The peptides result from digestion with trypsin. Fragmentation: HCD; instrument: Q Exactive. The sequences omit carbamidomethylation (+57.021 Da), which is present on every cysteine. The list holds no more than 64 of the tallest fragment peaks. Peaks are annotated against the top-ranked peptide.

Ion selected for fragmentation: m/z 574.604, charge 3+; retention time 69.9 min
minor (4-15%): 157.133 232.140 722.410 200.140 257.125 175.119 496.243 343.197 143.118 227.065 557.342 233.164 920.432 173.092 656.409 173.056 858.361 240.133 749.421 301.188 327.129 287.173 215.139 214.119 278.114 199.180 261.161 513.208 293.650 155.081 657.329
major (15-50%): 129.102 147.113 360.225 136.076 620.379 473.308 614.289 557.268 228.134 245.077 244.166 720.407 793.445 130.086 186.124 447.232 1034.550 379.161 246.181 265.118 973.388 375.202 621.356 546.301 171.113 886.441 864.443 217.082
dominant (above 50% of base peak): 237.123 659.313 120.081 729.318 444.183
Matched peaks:
y1	147.113
y2	246.181
y3	360.225
y4	473.308
y5	620.379
y6	749.421
y7	864.443
b4	444.183
b5	557.268
b6	614.289
b7	729.318
b8	858.361
b9	973.388
y1-H2O	129.102
y1-NH3	130.086
y3-NH3	343.197
int FIN	375.202
F immonium	120.081
Peptide call: GRDDLGDEDEFINVK
Certainty: 99%
Molecular formula: C72H112N20O29
Calculated monoisotopic mass: 1720.7904 Da
Matched intensity: 40%
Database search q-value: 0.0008
Precursor neutral mass: 1720.790 Da
Residues whose order the peaks leave open: G1-D4